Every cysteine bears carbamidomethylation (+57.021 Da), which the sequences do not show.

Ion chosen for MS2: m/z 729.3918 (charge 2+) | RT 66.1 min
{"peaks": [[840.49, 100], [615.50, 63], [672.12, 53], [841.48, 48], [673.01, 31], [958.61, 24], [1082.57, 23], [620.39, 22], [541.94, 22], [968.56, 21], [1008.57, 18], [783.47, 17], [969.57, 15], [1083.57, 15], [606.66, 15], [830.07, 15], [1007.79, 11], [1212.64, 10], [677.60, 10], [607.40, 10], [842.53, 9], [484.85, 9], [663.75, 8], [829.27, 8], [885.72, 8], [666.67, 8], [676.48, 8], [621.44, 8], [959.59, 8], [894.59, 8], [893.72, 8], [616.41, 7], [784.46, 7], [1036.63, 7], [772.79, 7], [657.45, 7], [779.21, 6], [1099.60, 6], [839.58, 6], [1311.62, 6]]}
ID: DIFNKGYGFGLVK
Estimated probability: 0.99
Other candidates: none
Mods: none
Elemental formula: C70H104N16O18
Intensity explained: 65%
Cleavages seen: 10 of 12
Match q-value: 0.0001
From protein: Non-selective voltage-gated ion channel VDAC2 (VDAC2, A0A8V0ZHE8)
Protein positions: 49-61
Order taken from the database: G8-G10
Matched peaks: 484.85 y9++, 541.94 y10++, 615.50 y11++, 620.39 y6, 621.44 y6 13C, 657.45 b6-H2O, 672.12 y12++, 783.47 y7, 784.46 y7 13C, 840.49 y8, 841.48 y8 13C, 968.56 y9, 969.57 y9 13C, 1082.57 y10, 1083.57 y10 13C, 1099.60 b10, 1212.64 b11, 1311.62 b12

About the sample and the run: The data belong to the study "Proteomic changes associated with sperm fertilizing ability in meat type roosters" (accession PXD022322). Biological source: Gallus gallus. Conditions of this sample: material: spermatozoa. Proteins were cut into peptides with trypsin. Instrument of acquisition: LTQ Orbitrap Velos. Low-resolution MS/MS; allow 0.5 m/z on fragment masses.